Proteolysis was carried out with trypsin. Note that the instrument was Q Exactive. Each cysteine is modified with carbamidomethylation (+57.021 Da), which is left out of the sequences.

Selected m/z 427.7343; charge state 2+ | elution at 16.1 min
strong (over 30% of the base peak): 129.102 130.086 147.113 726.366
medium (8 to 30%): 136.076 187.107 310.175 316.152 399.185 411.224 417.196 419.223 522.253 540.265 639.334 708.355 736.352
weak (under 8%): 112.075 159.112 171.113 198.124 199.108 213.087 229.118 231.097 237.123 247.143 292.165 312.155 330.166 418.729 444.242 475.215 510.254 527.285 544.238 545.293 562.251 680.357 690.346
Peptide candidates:
* KSVETYK (confidence 99%)
Mods: none
Formula: C38H63N9O13
Calculated monoisotopic mass: 853.4545 Da
Mass error: -0.6 ppm
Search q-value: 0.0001
Precursor neutral mass: 853.454 Da
Order not fixed by the main ion series: none
Fragment assignments: y1-H2O = 129.102; y1-NH3 = 130.086; imm(Y) = 136.076; y1 = 147.113; int. SV-CO = 159.112; int. SV = 187.107; b2-H2O = 198.124; b2-NH3 = 199.108; int. ET-H2O = 213.087; int. VE = 229.118; int. ET = 231.097; y2-H2O = 292.165; y2 = 310.175; int. VET-H2O = 312.155; int. SVE = 316.152; int. VET = 330.166; y3 = 411.224; int. SVET = 417.196; parent-H2O++ = 418.729; parent-NH3++ = 419.223; b4 = 444.242; y4-H2O = 522.253; b5-H2O = 527.285; y4 = 540.265; b5 = 545.293; y5 = 639.334; a6 = 680.357; b6-H2O = 690.346; b6 = 708.355; y6 = 726.366